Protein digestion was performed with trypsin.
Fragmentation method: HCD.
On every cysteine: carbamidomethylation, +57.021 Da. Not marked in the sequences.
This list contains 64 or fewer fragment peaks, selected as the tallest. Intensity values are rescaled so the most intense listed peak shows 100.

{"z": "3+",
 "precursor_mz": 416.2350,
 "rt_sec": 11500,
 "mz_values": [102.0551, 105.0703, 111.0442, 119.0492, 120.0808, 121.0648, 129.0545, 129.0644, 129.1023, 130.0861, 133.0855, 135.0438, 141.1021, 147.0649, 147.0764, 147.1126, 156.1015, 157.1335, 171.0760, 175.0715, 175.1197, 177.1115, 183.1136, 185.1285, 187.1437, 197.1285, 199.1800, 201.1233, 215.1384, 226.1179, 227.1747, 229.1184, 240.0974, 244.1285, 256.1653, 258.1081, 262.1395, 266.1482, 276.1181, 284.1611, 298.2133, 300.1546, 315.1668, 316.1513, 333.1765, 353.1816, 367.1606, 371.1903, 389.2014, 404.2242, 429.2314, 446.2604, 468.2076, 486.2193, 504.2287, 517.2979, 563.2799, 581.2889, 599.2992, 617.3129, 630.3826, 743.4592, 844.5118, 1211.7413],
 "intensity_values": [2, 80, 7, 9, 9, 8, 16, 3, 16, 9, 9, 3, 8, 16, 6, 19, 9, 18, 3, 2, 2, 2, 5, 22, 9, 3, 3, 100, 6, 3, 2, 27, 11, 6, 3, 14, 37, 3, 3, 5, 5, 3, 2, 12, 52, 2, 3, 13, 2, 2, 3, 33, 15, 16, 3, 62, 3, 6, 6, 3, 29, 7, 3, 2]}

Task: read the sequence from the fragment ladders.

Neutral precursor mass: 1245.683 Da, from m/z 416.2350 at charge 3+.

The y series is read from the C-terminus and starts from water plus a proton (19.018):
y1 147.1126: +128.0948 = K
y2 262.1395: +115.0269 = D
y3 333.1765: +71.0370 = A
y4 446.2604: +113.0839 = L/I
y5 517.2979: +71.0375 = A
y6 630.3826: +113.0847 = L/I
y7 743.4592: +113.0766 = L/I
y8 844.5118: +101.0526 = T
What is left from the last y ion to MH+: 402.18 = a gap, left open

The b ions, taken from the N-terminus, build up from a proton (1.007):
b2 229.1184: +228.1111 = possibly D + L/I, or E + V, or M + P
b3 316.1513: +87.0329 = S
b5 504.2287: +188.0774 = possibly G + M, or S + T
b6 617.3129: +113.0842 = L/I

Between the cleavages of b 316.1513 and y 844.5118, by the precursor mass: 87.03 = S

The steps fix [gap 228.1111]SSTLLALADK, where a mass stands for residues that they leave open. L stands for leucine or isoleucine, which have the same mass.

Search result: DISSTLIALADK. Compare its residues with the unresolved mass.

228.1111 = DI (calculated 228.111)
The whole peptide comes to 1245.682 Da, against 1245.683 measured.

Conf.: high, 99%
Ion assignments: 201.1233: a2+ | 517.2979: y5+ | 333.1765: y3+ | 262.1395: y2+ | 446.2604: y4+ | 630.3826: y6+ | 229.1184: b2+ | 185.1285: internal-IA | 147.1126: y1+ | 157.1335: internal-IA-CO | 486.2193: b5-H2O+ | 129.1023: y1-H2O+ | 258.1081: internal-SST-H2O | 371.1903: internal-ALAD | 316.1513: b3+ | 187.1437: internal-TL-CO | 130.0861: y1-NH3+ | 743.4592: y7+ | 147.0764: internal-SS-CO | 244.1285: y2-H2O+ | 599.2992: b6-H2O+ | 215.1384: internal-TL | 298.2133: internal-LIA | 617.3129: b6+ | 197.1285: internal-TL-H2O | 300.1546: internal-LAD | 256.1653: internal-ALA | 844.5118: y8+ | 276.1181: internal-SST | 504.2287: b5+ | 199.1800: internal-LI-CO | 429.2314: y4-NH3+ | 227.1747: internal-LI | 175.0715: internal-SS | 389.2014: internal-ISST | 315.1668: y3-H2O+